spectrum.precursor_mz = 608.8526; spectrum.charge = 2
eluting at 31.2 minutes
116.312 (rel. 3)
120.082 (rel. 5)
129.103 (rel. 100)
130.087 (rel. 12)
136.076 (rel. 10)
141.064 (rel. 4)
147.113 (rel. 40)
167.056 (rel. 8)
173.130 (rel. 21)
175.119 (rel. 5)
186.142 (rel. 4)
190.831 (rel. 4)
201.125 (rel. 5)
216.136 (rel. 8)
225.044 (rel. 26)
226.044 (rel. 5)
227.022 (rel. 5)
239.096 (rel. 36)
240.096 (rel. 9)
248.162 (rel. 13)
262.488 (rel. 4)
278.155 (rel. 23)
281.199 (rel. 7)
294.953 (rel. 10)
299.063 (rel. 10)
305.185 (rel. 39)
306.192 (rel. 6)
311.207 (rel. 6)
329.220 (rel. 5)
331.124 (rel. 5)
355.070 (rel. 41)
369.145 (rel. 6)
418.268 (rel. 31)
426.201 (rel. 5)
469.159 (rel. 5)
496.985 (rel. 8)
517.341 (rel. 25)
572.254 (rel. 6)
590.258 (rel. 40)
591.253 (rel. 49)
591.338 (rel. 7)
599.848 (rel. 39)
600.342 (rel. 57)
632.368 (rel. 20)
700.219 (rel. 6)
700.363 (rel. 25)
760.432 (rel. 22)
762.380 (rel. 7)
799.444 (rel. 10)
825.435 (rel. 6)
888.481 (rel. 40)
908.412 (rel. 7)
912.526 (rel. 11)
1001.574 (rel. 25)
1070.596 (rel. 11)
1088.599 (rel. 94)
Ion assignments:
y1-H2O: 129.10
y1-NH3: 130.09
y1: 147.11
int. SI-CO: 173.13
int. SI: 201.13
b2: 216.14
y2: 248.16
y3: 305.19
b3-H2O: 311.21
b3: 329.22
y4: 418.27
y5: 517.34
precursor-H2O²⁺: 599.85
precursor-NH3²⁺: 600.34
y6: 632.37
b6: 700.36
y7: 760.43
b7: 799.44
y8: 888.48
b8: 912.53
y9: 1001.57
b10: 1070.60
y10: 1088.60
Sequences that fit: {"KSIQQDVLGTK": "high, 99%"}
Modifications: none
Molecular formula: C52H93N15O18
Calculated monoisotopic mass: 1215.6823 Da
Share of listed intensity explained: 63%
Bonds covered: 10 of 10
Taxon: Homo sapiens
Neutral mass: 1215.691 Da
Residues the ladder does not order: none

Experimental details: The sample derives from Homo sapiens. The digesting enzyme was trypsin. Spectra were acquired by HCD fragmentation.